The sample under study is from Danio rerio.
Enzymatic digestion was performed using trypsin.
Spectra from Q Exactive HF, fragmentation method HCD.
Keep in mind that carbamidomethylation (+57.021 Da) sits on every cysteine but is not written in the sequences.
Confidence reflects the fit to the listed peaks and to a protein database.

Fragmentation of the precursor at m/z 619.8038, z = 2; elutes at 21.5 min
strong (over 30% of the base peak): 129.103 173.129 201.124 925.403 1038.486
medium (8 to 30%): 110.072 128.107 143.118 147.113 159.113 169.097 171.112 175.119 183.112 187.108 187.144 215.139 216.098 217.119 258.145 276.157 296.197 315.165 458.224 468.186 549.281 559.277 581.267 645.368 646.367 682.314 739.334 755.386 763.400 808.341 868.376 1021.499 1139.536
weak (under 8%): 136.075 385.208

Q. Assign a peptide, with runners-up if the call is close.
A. VTIGEGSHPENV
Match probability: 99%

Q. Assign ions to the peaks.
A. y4 (458.224) | y6 (682.314) | y7 (739.334) | y8 (868.376) | y9 (925.403) | y10 (1038.486) | y11 (1139.536) | b2 (201.124) | b2-H2O (183.112) | b3-H2O (296.197) | a2 (173.129) | IG-CO internal (143.118) | IG internal (171.112) | TI-CO internal (187.144) | TI internal (215.139) | imm H (110.072)

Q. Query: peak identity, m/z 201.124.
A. Ion b2 is the peak at m/z 201.124: the first 2 residues (VT), charge 1+.

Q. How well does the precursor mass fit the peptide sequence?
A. The theoretical value, m/z 619.8042, yields a relative error of -0.7 ppm.

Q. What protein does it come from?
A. Filamin-C isoform X1 (flncb, A0AC58J9J5), residues 806 to 817.